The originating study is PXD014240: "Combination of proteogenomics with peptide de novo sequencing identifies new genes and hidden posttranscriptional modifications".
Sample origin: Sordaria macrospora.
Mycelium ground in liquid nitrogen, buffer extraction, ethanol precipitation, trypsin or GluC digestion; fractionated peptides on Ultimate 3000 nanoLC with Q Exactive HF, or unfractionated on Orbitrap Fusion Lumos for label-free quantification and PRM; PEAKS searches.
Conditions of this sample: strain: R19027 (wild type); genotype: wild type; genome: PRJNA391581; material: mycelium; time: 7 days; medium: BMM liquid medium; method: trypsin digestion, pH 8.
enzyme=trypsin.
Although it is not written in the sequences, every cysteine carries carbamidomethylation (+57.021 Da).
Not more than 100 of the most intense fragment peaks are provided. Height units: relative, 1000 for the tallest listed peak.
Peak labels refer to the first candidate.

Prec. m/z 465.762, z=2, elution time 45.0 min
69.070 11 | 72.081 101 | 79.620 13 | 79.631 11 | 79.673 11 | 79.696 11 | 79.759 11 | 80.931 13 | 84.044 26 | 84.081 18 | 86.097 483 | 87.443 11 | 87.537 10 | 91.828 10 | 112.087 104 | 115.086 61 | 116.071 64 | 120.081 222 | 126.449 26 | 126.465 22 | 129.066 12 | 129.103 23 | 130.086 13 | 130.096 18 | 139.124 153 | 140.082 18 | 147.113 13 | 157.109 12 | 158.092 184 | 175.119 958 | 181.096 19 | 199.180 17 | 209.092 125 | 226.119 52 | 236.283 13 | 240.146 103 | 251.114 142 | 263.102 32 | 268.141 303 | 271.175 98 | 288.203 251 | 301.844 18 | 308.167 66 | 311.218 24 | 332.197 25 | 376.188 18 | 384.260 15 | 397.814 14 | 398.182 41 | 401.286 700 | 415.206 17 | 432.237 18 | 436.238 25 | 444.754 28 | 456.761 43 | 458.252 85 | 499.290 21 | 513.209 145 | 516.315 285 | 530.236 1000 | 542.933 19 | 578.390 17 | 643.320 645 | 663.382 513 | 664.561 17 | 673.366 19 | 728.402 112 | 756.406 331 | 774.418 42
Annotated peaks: y1+ = 175.119 | y2+ = 288.203 | y3+ = 401.286 | y4+ = 516.315 | y5+ = 663.382 | y5++ = 332.197 | b2+ = 268.141 | b3+ = 415.206 | b4+ = 530.236 | b5+ = 643.320 | b6+ = 756.406 | y1-H2O+ = 157.109 | y1-NH3+ = 158.092 | y2-NH3+ = 271.175 | y3-NH3+ = 384.260 | y4-NH3+ = 499.290 | b2-NH3+ = 251.114 | b3-NH3+ = 398.182 | b4-NH3+ = 513.209 | a1+ = 84.044 | a2+ = 240.146 | precursor-H2O++ = 456.761 | int FD = 263.102 | int FDI = 376.188 | imm. L/I = 86.097 | imm. R-NH3 = 112.087 | imm. F = 120.081
Peptide call: [-17.0265]-QRFDIIR (0.99)
Modifications: cyclisation to pyroglutamate on the N-terminus
Chemical formula: C42H67N13O11
Calculated mass: 929.5083 Da
Intensity explained: 83%
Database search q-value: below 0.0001
Taxon: Sordaria macrospora
Residues the ladder does not order: Q1-R2